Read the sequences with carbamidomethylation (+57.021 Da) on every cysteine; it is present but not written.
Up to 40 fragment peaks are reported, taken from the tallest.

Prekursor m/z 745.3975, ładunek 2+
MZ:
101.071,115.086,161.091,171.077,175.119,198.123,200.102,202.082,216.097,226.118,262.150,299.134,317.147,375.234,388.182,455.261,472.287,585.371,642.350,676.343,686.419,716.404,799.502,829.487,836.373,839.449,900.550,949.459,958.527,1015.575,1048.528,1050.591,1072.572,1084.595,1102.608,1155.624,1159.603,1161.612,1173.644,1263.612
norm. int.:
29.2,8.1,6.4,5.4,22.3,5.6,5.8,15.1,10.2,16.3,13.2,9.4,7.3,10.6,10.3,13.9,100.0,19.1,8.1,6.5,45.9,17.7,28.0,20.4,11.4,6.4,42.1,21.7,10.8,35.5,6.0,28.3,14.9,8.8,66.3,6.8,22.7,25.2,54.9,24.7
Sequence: TSQASDTLTIPLSR (99%)
Mods: none; Molecular formula: C62H108N18O24; Calculated mass: 1488.7784 Da; Intensity explained: 67%; Order taken from the database: T1-Q3
Annotation: 175.119 is y1, 262.150 is y2, 375.234 is y3, 472.287 is y4, 585.371 is y5, 686.419 is y6, 799.502 is y7, 900.550 is y8, 1015.575 is y9, 1102.608 is y10, 1173.644 is y11, 317.147 is b3, 388.182 is b4, 455.261 is y4-NH3, 1084.595 is y10-H2O, 642.350 is y12-H2O²⁺, 171.077 is b2-H2O, 299.134 is b3-H2O, 161.091 is a2, 200.102 is internal QA, 216.097 is internal SQ, 101.071 is Imm-Q

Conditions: Proteins were subjected to digestion with trypsin. Tandem mass spectra were obtained on Orbitrap Fusion Lumos.